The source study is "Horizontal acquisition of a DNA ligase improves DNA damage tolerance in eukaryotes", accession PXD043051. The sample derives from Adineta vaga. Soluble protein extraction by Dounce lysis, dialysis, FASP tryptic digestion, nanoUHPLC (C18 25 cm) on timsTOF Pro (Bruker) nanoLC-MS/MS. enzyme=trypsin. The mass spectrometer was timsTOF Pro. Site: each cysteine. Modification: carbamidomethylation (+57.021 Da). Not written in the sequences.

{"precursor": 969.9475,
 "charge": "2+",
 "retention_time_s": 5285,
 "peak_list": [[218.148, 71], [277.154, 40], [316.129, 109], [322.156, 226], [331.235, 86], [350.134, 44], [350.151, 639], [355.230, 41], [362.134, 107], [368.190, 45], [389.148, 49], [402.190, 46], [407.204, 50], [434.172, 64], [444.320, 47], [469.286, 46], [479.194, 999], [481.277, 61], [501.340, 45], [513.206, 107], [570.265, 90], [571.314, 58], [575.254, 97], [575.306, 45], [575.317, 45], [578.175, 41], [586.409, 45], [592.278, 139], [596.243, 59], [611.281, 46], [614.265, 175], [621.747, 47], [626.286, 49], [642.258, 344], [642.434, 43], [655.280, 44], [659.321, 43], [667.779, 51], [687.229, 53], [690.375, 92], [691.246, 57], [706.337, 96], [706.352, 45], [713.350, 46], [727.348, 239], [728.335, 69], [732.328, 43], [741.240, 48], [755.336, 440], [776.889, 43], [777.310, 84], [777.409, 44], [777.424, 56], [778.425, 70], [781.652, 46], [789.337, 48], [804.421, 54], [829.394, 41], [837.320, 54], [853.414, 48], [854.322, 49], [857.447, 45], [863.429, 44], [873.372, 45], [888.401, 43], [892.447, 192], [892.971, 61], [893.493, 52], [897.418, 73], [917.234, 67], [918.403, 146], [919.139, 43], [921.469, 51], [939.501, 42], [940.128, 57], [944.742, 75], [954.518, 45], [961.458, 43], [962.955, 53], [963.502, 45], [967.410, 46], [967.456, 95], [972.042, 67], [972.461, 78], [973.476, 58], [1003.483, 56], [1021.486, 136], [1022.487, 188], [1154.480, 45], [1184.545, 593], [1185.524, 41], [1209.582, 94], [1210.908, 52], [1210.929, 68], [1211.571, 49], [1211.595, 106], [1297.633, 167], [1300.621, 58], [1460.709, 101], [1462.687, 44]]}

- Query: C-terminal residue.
  K (lysine).

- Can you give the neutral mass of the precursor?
  In daltons, 1937.880, from (m/z − 1.00728) × 2.

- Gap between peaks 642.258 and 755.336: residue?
  They sit 113.078 apart, and that matches leucine or isoleucine (L/I) (residue mass 113.084).

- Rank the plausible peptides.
  YWEYIYEDSMDLIAK
Reliability: very high

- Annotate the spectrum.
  [(218.148, "y2+"), (277.154, "int(YI)"), (316.129, "int(WE)"), (322.156, "a2+"), (331.235, "y3+"), (350.151, "b2+"), (444.320, "y4+"), (479.194, "b3+"), (592.278, "int(WEYI)"), (614.265, "a4+"), (642.258, "b4+"), (690.375, "y6+"), (727.348, "a5+"), (755.336, "b5+"), (777.424, "y7+"), (888.401, "y14++"), (892.447, "y8+"), (918.403, "b6+"), (1003.483, "y9-H2O+"), (1021.486, "y9+"), (1184.545, "y10+"), (1297.633, "y11+"), (1460.709, "y12+")]